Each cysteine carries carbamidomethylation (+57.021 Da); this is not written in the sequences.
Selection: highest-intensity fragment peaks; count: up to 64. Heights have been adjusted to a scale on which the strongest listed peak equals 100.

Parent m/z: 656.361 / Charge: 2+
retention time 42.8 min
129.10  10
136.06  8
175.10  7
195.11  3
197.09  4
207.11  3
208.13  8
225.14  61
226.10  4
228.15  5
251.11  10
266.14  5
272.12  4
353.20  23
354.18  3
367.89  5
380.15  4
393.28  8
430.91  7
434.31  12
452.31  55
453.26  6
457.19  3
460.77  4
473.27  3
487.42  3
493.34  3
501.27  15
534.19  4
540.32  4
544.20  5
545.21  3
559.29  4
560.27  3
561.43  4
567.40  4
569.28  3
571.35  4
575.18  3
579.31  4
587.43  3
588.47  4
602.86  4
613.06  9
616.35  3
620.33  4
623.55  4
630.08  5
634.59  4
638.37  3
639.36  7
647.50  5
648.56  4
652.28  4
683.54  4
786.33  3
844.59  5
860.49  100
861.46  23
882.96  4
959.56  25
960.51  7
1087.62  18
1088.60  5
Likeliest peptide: SHKVPFDIVNR
Probability correct: 99%
Intensity explained: 65%; Backbone bonds with an ion: 7 of 10; Protein match: DNA-directed RNA polymerase subunit beta' (rpoC, A0A147I2Q2); Position in protein: 583-593; Order taken from the database: P5-F6, I8-N10
Assigned peaks: 860.49 y7, 225.14 b2, 452.31 b4, 959.56 y8, 353.20 b3, 861.46 y7 13C, 1087.62 y9, 501.27 y4, 434.31 b4-H2O, 613.06 y10++, 175.10 y1, 960.51 y8 13C, 453.26 b4 13C, 1088.60 y9 13C, 197.09 a2, 272.12 y2-NH3, 616.35 y5, 207.11 b2-H2O, 354.18 b3 13C

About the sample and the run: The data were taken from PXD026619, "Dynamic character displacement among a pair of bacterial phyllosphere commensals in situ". Species listed for the study: Rhizobium sp. Leaf68 and Sphingomonas sp. Leaf257. Two leaf commensal bacteria, Sphingomonas Leaf257 and Rhizobium Leaf68, were recovered from Arabidopsis phyllosphere after mono- or co-colonization and their proteomes compared. Growth on agar served as a reference to in planta conditions. The aim was to test whether co-occurrence shifts proteome allocation. Digestion enzyme: trypsin. Fragmentation by HCD; spectra measured on Orbitrap Fusion. Fragment tolerance: 0.5 m/z.